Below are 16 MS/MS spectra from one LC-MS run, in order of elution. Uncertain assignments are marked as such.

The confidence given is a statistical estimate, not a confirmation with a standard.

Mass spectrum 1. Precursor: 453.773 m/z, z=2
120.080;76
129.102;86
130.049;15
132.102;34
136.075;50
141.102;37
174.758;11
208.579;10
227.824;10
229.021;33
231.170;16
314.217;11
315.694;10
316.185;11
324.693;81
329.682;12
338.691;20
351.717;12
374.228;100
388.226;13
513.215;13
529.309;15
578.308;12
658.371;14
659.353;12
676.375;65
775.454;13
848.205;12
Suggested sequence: KK[Carbamidomethyl]QSFVL (medium, 65%)
Peak annotations:
132.102	y1
231.170	y2
314.217	b2
529.309	b4
676.375	b5
338.691	b5(2+)
775.454	b6
388.226	b6(2+)
658.371	b5-H2O
659.353	b5-NH3
329.682	b5-H2O(2+)
120.080	imm(F)

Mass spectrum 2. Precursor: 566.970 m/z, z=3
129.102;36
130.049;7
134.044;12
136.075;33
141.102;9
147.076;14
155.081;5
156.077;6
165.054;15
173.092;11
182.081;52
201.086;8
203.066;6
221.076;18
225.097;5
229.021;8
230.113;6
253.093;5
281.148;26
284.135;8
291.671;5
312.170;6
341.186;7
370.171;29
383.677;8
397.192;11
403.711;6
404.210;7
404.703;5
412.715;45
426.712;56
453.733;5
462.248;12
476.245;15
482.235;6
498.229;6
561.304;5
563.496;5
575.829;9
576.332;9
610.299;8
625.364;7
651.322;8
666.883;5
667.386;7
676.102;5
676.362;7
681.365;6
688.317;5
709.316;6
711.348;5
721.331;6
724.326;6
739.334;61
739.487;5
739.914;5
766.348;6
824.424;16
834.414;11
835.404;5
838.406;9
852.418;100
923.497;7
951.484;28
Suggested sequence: KVTSH[Carbamidomethyl]AIVKEVTQSD (very low, 35%)
Peak annotations:
134.044	y1
221.076	y2
681.365	b6
341.186	b6(2+)
575.829	b10(2+)
625.364	b11(2+)
739.914	b13(2+)
203.066	y2-H2O
666.883	b12-H2O(2+)
576.332	b10(2+)+i
667.386	b12-H2O(2+)+i

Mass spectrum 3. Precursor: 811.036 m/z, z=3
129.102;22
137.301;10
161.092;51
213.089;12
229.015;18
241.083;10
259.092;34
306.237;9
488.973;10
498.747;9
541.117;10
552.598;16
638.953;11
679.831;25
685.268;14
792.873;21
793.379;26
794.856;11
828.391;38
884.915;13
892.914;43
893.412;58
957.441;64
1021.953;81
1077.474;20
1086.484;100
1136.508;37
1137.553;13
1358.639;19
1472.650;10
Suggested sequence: KK[Carbamidomethyl]EAAEEKEEEPEAEEEEVAA (very low, 10%) or KKEAAEEK[Carbamidomethyl]EEEPEAEEEEVAA (very low, 10%) or KKEAAE[Carbamidomethyl]EKEEEPEAEEEEVAA (very low, 10%) or KKEAAEE[Carbamidomethyl]KEEEPEAEEEEVAA (very low, 10%)
Peak annotations, assuming the first:
161.092	y2
794.856	y14(2+)
1358.639	b11
679.831	b11(2+)
792.873	b13(2+)
828.391	b14(2+)
892.914	b15(2+)
957.441	b16(2+)
1021.953	b17(2+)
1086.484	b18(2+)
1077.474	b18-H2O(2+)
241.083	int(EE-H2O)
259.092	int(EE)
685.268	int(PEAEEE)
793.379	b13(2+)+i
893.412	b15(2+)+i

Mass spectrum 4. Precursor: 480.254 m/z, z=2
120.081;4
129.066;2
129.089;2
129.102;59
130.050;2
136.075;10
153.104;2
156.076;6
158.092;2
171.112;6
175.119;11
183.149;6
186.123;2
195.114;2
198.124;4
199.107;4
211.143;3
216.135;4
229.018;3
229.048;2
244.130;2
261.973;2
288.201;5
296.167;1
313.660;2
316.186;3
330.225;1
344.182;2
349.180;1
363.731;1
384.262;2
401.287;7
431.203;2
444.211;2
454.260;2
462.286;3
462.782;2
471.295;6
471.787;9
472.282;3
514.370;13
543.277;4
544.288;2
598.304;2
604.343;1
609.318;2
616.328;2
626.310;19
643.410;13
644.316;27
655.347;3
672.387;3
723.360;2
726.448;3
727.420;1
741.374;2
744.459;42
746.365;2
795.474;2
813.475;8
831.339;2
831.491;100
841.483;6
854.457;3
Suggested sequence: KGEEVTPIS (fairly high, 90%)
Peak annotations:
316.186	y3
186.123	b2
444.211	b4
543.277	b5
644.316	b6
741.374	b7
854.457	b8
626.310	b6-H2O
313.660	b6-H2O(2+)
723.360	b7-H2O
616.328	a6

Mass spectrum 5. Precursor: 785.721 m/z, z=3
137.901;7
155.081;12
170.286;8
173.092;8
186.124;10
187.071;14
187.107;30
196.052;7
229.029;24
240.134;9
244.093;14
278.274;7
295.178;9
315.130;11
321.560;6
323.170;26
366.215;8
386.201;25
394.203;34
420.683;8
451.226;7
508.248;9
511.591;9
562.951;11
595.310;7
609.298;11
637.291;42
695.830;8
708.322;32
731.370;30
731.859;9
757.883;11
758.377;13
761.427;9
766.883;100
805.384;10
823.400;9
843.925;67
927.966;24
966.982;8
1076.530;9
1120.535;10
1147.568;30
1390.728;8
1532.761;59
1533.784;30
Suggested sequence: [Carbamidomethyl]-KAEPPKAPEQEQAAPGPAAGGEAP (very low, 25%) or K[Carbamidomethyl]AEPPKAPEQEQAAPGPAAGGEAP (very low, 10%)
Peak annotations, assuming the first:
187.107	y2
823.400	y10
186.124	b1
386.201	b3
731.370	b13(2+)
1532.761	b14
766.883	b14(2+)
843.925	b16(2+)
927.966	b18(2+)
1120.535	b23(2+)
708.322	y9-H2O
805.384	y10-H2O
240.134	b2-NH3
761.427	b7-H2O
757.883	b14-H2O(2+)
758.377	b14-NH3(2+)
1076.530	b22-NH3(2+)
155.081	int(PG)
187.071	int(GE)
244.093	int(GGE)
315.130	int(AGGE)
323.170	int(APGP)
451.226	int(PGPAAG)

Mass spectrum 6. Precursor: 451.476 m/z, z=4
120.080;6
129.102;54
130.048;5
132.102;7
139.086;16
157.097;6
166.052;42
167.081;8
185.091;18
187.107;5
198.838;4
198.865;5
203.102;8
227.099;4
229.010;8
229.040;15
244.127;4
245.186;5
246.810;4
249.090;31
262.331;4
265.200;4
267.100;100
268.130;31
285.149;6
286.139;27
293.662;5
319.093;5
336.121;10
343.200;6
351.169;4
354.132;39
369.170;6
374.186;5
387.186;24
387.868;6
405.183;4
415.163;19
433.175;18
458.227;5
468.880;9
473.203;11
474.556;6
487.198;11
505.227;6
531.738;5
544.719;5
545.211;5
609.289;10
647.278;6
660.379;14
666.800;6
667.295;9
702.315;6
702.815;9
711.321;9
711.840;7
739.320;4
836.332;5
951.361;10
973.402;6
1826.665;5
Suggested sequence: KDVKN[Deamidated]GEC[Carbamidomethyl]FRADHLL (fairly high, 90%)
Peak annotations:
132.102	y1
245.186	y2
609.289	y10(2+)
666.800	y11(2+)
244.127	b2
343.200	b3
293.662	b5(2+)
711.321	b12(2+)
474.556	b12(3+)
227.099	b2-NH3
285.149	b5-NH3(2+)
531.738	b9-NH3(2+)
702.315	b12-H2O(2+)
702.815	b12-NH3(2+)
120.080	imm(F)

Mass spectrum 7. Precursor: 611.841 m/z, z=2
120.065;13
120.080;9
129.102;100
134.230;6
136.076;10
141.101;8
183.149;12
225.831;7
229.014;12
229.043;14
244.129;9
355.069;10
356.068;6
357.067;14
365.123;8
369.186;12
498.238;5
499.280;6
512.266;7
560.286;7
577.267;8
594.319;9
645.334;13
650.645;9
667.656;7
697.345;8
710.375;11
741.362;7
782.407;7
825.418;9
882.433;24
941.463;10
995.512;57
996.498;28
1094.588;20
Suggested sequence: KVLGDVIEVH[Carbamidomethyl]G (medium, 70%)
Peak annotations:
369.186	y3
498.238	y4
710.375	y6
825.418	y7
882.433	y8
995.512	y9
1094.588	y10

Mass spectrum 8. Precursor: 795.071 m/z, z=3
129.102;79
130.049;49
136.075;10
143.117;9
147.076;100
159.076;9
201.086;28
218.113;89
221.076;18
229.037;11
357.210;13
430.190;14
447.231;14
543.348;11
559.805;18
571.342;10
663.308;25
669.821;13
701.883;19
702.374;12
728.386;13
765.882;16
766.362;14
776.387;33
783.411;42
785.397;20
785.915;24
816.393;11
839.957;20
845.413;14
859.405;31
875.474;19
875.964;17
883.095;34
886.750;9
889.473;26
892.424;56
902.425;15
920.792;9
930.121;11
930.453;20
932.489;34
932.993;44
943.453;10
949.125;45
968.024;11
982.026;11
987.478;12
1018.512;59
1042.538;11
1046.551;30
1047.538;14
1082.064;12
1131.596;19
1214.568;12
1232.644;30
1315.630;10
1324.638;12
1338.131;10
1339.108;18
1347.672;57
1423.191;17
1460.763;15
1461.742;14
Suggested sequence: KRRFVSQTN[Deamidated]GNLYIANVEASD (fairly high, 85%)
Peak annotations:
221.076	y2
559.805	b9(2+)
701.883	b12(2+)
783.411	b13(2+)
839.957	b14(2+)
875.474	b15(2+)
932.489	b16(2+)
982.026	b17(2+)
1046.551	b18(2+)
1082.064	b19(2+)
571.342	b4-NH3
136.075	imm(Y)
932.993	b16(2+)+i

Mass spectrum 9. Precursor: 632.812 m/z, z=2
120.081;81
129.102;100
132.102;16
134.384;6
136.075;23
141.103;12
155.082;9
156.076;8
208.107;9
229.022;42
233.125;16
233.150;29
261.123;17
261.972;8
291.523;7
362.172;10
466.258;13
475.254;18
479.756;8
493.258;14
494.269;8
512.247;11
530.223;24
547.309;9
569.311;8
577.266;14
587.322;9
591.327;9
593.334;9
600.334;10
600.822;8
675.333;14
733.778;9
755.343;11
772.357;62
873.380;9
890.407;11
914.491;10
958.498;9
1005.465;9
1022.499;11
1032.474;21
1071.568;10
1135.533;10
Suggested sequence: KNPN[Deamidated]GPYPYTL (medium, 75%) or KN[Deamidated]PNGPYPYTL (very low, 20%)
Peak annotations, assuming the first:
132.102	y1
233.150	y2
493.258	y4
1022.499	y9
512.247	b5
772.357	b7
1032.474	b9
475.254	y4-H2O
1005.465	y9-NH3
755.343	b7-NH3
362.172	int(PYT)
530.223	int(PN[Deamidated]GPY)
136.075	imm(Y)

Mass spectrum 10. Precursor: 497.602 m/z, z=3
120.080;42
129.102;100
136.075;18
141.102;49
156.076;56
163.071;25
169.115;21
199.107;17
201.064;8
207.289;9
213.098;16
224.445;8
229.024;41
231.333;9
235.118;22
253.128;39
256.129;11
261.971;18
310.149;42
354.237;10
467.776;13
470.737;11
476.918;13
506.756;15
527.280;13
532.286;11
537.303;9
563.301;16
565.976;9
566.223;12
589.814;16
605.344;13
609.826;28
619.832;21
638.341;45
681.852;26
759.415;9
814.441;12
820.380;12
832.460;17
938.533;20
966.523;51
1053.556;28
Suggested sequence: KSPEDLE[Carbamidomethyl]RLLPH (medium, 65%)
Peak annotations:
156.076	y1
253.128	y2
467.776	y7(2+)
589.814	y9(2+)
638.341	y10(2+)
681.852	y11(2+)
506.756	b8(2+)
563.301	b9(2+)
619.832	b10(2+)
235.118	y2-H2O
199.107	b2-NH3

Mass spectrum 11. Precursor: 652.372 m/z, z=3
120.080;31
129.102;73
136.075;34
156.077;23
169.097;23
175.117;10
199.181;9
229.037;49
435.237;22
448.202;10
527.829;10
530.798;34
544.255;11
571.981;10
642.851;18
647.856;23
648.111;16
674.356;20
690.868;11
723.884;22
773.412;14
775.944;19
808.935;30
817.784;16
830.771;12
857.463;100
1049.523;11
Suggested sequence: KLPAVVTADLRLNEPRY (fairly high, 90%)
Peak annotations:
435.237	y3
530.798	y8(2+)
674.356	y11(2+)
723.884	y12(2+)
773.412	y13(2+)
808.935	y14(2+)
857.463	y15(2+)
571.981	y15(3+)
169.097	int(PA)
136.075	imm(Y)

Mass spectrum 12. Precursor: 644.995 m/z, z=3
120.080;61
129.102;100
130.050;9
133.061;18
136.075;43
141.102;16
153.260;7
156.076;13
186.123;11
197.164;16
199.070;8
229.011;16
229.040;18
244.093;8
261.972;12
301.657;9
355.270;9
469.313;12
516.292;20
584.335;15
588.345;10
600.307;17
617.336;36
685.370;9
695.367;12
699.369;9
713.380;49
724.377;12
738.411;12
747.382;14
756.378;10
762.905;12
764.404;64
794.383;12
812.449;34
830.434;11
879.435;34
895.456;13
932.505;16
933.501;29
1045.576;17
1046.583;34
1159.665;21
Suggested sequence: [Carbamidomethyl]-KGLIDEVNQDFTNRIN (low, 55%) or K[Carbamidomethyl]GLIDEVNQDFTNRIN (very low, 10%) or KGLID[Carbamidomethyl]EVNQDFTNRIN (very low, 5%)
Peak annotations, assuming the first:
133.061	y1
516.292	y4
617.336	y5
764.404	y6
879.435	y7
186.123	b1
469.313	b4
584.335	b5
713.380	b6
812.449	b7
600.307	y5-NH3
747.382	y6-NH3
695.367	b6-H2O
244.093	int(QD)
120.080	imm(F)

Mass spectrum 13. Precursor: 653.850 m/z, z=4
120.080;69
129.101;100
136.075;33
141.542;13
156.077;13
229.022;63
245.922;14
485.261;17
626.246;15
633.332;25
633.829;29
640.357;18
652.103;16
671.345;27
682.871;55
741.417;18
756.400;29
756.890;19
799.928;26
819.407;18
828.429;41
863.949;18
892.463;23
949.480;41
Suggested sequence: KTKEQASH[Carbamidomethyl]LGGAVFSGAGNIAAATGLV (very low, 20%) or KTK[Carbamidomethyl]EQASHLGGAVFSGAGNIAAATGLV (very low, 10%) or KTKE[Carbamidomethyl]QASHLGGAVFSGAGNIAAATGLV (very low, 10%)
Peak annotations, assuming the first:
633.332	b12(2+)
682.871	b13(2+)
756.400	b14(2+)
799.928	b15(2+)
828.429	b16(2+)
863.949	b17(2+)
892.463	b18(2+)
949.480	b19(2+)
120.080	imm(F)
633.829	b12(2+)+i

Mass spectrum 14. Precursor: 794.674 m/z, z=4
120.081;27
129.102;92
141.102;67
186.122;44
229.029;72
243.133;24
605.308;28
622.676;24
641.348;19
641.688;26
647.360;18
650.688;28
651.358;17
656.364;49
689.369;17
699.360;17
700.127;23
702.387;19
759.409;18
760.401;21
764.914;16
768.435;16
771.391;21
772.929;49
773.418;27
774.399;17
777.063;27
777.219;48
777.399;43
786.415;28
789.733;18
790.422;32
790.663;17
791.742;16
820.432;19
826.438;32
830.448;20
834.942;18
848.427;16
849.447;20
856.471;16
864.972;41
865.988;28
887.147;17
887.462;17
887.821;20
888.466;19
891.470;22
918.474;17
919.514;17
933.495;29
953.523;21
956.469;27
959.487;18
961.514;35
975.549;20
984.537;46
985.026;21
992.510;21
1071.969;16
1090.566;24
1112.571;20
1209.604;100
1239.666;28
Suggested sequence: KNSPLVSRLTLYD[Carbamidomethyl]IAHTPGVAADLSHIET (very low, 10%) or K[Carbamidomethyl]NSPLVSRLTLYDIAHTPGVAADLSHIET (very low, 10%) or [Carbamidomethyl]-KNSPLVSRLTLYDIAHTPGVAADLSHIET (very low, 5%)
Peak annotations, assuming the first:
699.360	y6
956.469	y9
1112.571	y11
1209.604	y12
605.308	y12(2+)
772.929	b13(2+)
864.972	b15(2+)
622.676	b16(3+)
656.364	b17(3+)
826.438	b23(3+)
856.471	b15-NH3(2+)
790.422	prec-NH3(4+)

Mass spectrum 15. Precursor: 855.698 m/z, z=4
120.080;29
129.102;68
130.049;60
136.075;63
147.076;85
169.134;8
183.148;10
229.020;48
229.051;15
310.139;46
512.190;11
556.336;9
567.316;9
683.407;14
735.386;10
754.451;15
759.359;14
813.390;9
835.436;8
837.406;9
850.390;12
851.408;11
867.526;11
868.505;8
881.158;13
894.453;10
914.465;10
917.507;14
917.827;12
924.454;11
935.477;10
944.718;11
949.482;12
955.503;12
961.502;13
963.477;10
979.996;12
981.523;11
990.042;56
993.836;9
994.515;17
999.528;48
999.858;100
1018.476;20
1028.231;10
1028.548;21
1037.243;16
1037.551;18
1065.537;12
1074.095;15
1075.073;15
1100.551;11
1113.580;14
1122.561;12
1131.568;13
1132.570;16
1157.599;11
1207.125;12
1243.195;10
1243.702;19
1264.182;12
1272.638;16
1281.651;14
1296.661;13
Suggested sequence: KLDNLVAILDINRLGQSDPAPLQHQMDIYQ as its M+1 isotope (fairly high, 90%)
Peak annotations:
147.076	y1
310.139	y2
851.408	y22(3+)
683.407	b6
754.451	b7
867.526	b8
990.042	b18(2+)
1074.095	b20(2+)
1243.195	b23(2+)
917.507	b25(3+)
999.528	b27(3+)
130.049	y1-NH3
567.316	b5-NH3
981.523	b18-NH3(2+)
512.190	int(HQMD)
136.075	imm(Y)
999.858	b27(3+)+i
1243.702	b23(2+)+i

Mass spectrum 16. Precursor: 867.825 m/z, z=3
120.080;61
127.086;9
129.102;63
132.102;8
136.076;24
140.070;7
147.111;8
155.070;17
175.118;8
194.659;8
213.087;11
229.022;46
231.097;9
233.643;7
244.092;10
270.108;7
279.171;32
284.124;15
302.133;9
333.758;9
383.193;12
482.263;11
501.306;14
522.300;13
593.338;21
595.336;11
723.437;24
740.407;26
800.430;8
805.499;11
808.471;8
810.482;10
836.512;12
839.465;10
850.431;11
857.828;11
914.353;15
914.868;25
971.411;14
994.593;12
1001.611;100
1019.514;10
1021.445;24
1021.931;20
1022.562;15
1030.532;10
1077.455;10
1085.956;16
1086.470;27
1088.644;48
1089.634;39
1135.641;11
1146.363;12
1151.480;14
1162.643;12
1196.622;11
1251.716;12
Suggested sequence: KLPN[Deamidated]GLVIASLENYSPVSRIGLFI (medium, 80%)
Peak annotations:
132.102	y1
279.171	y2
805.499	y7
1001.611	y9
501.306	y9(2+)
1088.644	y10
1251.716	y11
723.437	b7
836.512	b8
994.593	b10
270.108	int(PN[Deamidated]G)
383.193	int(LPN[Deamidated]G)
482.263	int(PN[Deamidated]GLV)
120.080	imm(F)
136.076	imm(Y)

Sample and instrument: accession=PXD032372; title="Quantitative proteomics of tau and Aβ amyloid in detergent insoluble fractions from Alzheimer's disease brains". The sample under study is from Homo sapiens. Conditions of this sample: material: frontal cortex; clinical group: Alzheimer's disease. The digesting enzyme was Lys-N. Instrument and fragmentation method: Orbitrap Eclipse, HCD.